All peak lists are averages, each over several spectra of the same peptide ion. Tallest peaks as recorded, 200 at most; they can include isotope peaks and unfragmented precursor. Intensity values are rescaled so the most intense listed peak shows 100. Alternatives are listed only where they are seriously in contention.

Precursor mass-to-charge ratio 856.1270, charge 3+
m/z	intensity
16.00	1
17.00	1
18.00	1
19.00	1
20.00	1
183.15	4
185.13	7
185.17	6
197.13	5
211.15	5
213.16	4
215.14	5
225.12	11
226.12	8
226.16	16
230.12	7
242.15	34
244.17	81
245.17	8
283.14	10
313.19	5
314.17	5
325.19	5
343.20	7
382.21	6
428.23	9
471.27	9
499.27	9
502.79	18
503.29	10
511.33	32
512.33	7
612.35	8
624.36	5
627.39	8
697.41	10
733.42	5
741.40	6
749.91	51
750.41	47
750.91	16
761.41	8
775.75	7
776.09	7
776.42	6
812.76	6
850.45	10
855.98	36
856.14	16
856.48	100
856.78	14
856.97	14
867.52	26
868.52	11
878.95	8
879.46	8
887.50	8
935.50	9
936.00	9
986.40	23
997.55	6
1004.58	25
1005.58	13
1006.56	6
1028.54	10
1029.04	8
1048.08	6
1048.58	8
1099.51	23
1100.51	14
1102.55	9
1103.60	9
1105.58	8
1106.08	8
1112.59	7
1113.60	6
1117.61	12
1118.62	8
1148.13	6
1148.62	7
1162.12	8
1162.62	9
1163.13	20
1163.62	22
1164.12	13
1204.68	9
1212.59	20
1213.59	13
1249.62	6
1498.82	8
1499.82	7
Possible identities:
1) LQTETTNKADFLTVHGLWPGLPK (99%)
Matched intensity: 51% | Backbone bonds with an ion: 14 of 22 | Species: Escherichia coli | Order taken from the database: L1-Q2, T6-D10, T13-V14, P19-G20, P22-K23
Peak identities:
* 244.17 = y2
* 511.33 = y5
* 697.41 = y6
* 867.52 = y8
* 1004.58 = y9
* 502.79 = y9++
* 1204.68 = y11
* 997.55 = y18++
* 1048.08 = y19++
* 1112.59 = y20++
* 1163.13 = y21++
* 775.75 = y21+++
* 242.15 = b2
* 343.20 = b3
* 1102.55 = b10
* 1249.62 = b11
* 850.45 = b15++
* 878.95 = b16++
* 935.50 = b17++
* 1028.54 = b18++
* 1105.58 = b20++
* 1162.12 = b21++
* 226.16 = y2-H2O
* 1103.60 = y20-H2O++
* 225.12 = b2-NH3
* 325.19 = b3-H2O
* 856.14 = p+++
* 183.15 = int. LP-CO
* 197.13 = int. LT-H2O
* 211.15 = int. LP
* 215.14 = int. LT
* 230.12 = int. QT
* 245.17 = y2 iso1
* 503.29 = y9++ iso1
* 512.33 = y5 iso1
* 776.09 = y21+++ iso1
* 776.42 = y21+++ iso2
* 868.52 = y8 iso1
* 879.46 = b16++ iso1
* 936.00 = b17++ iso1
* 1005.58 = y9 iso1
* 1029.04 = b18++ iso1
* 1048.58 = y19++ iso1
* 1106.08 = b20++ iso1
* 1162.62 = b21++ iso1
* 1163.62 = y21++ iso1
* 1164.12 = y21++ iso2

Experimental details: The sample originates from Escherichia coli. The peptide ions were fragmented by HCD.